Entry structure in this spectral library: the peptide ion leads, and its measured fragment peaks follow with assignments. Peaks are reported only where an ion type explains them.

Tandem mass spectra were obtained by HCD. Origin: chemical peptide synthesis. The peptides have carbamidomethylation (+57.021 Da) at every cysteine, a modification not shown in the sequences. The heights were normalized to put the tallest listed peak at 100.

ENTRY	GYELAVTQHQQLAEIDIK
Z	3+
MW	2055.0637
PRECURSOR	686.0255
| Mass | rel. int. % | ion |
| ----- | ----- | ----- |
| 136.075 | 10 | imm(Y) |
| 147.112 | 7 | y1 |
| 185.127 | 4 | internal-LA |
| 193.096 | 50 | a2 |
| 215.137 | 3 | internal-EL-CO |
| 221.091 | 38 | b2 |
| 243.133 | 7 | internal-EL |
| 260.196 | 16 | y2 |
| 313.184 | 7 | internal-QLA |
| 322.137 | 3 | a3 |
| 350.133 | 32 | b3 |
| 375.219 | 4 | y3 |
| 435.221 | 3 | a4 |
| 442.225 | 9 | internal-QLAE |
| 463.216 | 9 | b4 |
| 506.258 | 4 | a5 |
| 534.254 | 10 | b5 |
| 597.826 | 12 | y10²⁺ |
| 619.788 | 3 | b11-NH3²⁺ |
| 633.323 | 4 | b6 |
| 653.342 | 4 | y11-NH3²⁺ |
| 661.855 | 4 | y11²⁺ |
| 680.356 | 6 | prec-NH3³⁺ |
| 688.384 | 8 | y6 |
| 703.863 | 3 | y12-NH3²⁺ |
| 712.378 | 58 | y12²⁺ |
| 752.902 | 3 | y13-H2O²⁺ |
| 753.401 | 6 | y13-NH3²⁺ |
| 761.912 | 67 | y13²⁺ |
| 788.915 | 6 | y14-NH3²⁺ |
| 797.431 | 100 | y14²⁺ |
| 801.467 | 4 | y7 |
| 845.459 | 3 | y15-NH3²⁺ |
| 853.972 | 72 | y15²⁺ |
| 909.486 | 8 | y16-H2O²⁺ |
| 918.494 | 41 | y16²⁺ |
| 1057.584 | 5 | y9 |
| 1194.642 | 6 | y10 |
Match confidence: firm

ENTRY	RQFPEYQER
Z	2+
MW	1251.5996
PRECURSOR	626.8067
| Mass | rel. int. % | ion |
| ----- | ----- | ----- |
| 112.087 | 5 | imm(R-NH3) |
| 136.076 | 6 | imm(Y) |
| 157.108 | 13 | y1-H2O |
| 158.092 | 5 | y1-NH3 |
| 175.119 | 28 | y1 |
| 227.103 | 1 | internal-PE |
| 257.172 | 1 | a2 |
| 268.140 | 6 | b2-NH3 |
| 285.167 | 4 | b2 |
| 287.135 | 4 | y2-NH3 |
| 292.130 | 2 | internal-YQ |
| 304.163 | 2 | y2 |
| 373.186 | 1 | internal-QFP |
| 404.240 | 5 | a3 |
| 415.204 | 3 | b3-NH3 |
| 432.235 | 12 | b3 |
| 518.225 | 2 | internal-PEYQ |
| 539.749 | 2 | b8²⁺ |
| 578.253 | 1 | y4-NH3 |
| 595.284 | 15 | y4 |
| 617.807 | 5 | prec-H2O²⁺ |
| 618.294 | 100 | prec-NH3²⁺ |
| 630.339 | 5 | a5 |
| 641.303 | 6 | b5-NH3 |
| 658.331 | 25 | b5 |
| 724.328 | 2 | y5 |
| 793.400 | 3 | a6 |
| 803.367 | 1 | y6-H2O |
| 804.359 | 4 | b6-NH3 |
| 821.385 | 26 | b6 |
| 921.454 | 3 | a7 |
| 932.424 | 2 | b7-NH3 |
| 949.449 | 7 | b7 |
| 951.432 | 1 | y7-NH3 |
| 968.447 | 13 | y7 |
| 1050.501 | 9 | a8 |
| 1061.471 | 3 | b8-NH3 |
| 1078.497 | 15 | b8 |
| 1096.507 | 18 | y8 |
Match confidence: firm